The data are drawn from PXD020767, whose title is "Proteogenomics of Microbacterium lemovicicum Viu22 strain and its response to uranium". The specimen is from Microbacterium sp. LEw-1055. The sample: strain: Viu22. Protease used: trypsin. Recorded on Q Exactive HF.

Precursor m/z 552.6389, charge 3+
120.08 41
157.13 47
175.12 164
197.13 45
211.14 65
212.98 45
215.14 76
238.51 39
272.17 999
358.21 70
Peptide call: NSVLLIDADMRRPR [0.60]
Observed mass: 1654.895 Da
Fragment annotation: y1 at 175.12, y2 at 272.17, y5^2+ at 358.21